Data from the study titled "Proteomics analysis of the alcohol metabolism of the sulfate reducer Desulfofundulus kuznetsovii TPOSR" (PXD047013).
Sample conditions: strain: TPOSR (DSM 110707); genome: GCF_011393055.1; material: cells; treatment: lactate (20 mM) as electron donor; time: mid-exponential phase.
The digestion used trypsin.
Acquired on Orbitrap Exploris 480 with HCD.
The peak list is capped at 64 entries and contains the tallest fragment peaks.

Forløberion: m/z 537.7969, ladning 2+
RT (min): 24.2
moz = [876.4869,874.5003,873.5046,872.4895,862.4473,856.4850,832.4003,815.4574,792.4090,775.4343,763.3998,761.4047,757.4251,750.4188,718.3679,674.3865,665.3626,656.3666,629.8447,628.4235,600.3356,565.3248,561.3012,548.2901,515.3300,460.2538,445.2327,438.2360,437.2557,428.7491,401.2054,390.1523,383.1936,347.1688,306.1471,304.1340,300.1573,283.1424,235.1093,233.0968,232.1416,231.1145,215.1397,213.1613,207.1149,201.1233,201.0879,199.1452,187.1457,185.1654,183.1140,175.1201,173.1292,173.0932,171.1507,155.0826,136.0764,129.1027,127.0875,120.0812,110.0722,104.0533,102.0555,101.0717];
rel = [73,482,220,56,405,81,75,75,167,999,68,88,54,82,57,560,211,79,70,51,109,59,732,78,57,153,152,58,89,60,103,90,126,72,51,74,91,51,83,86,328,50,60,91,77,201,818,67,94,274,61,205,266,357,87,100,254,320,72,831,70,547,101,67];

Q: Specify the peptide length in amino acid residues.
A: It has 10 residues.

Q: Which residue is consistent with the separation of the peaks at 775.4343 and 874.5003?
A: Peak-to-peak difference 99.0660; matches valine (V), residue mass 99.0684.

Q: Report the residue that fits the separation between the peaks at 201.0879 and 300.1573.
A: Observed 99.0694, residue mass 99.0684, matched to valine (V).

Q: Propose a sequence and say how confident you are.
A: AEVTLTIDGR [near certain, 99%]

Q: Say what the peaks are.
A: 102.0555 [imm E] | 173.0932 [a2] | 173.1292 [int VT-CO] | 175.1201 [y1] | 183.1140 [int VT-H2O] | 187.1457 [int TL-CO] | 201.0879 [b2] | 201.1233 [int VT] | 215.1397 [int TL] | 232.1416 [y2] | 300.1573 [b3] | 347.1688 [y3] | 383.1936 [b4-H2O] | 401.2054 [b4] | 428.7491 [y8-H2O^2] | 460.2538 [y4] | 561.3012 [y5] | 674.3865 [y6] | 757.4251 [y7-H2O] | 775.4343 [y7] | 856.4850 [y8-H2O] | 874.5003 [y8]

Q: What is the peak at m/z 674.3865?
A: m/z 674.3865 is identified as y6, representing the last 6 residues (LTIDGR), charge 1+.

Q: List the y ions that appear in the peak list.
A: y1, y2, y3, y4, y5, y6, y7 and y8.

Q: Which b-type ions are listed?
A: b2, b3 and b4.

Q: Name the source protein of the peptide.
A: Formate dehydrogenase (NADP) alpha subunit (SAMN02745219_03252, A0A1M6LVP3, Desulfofundulus thermosubterraneus), residues 2 to 11.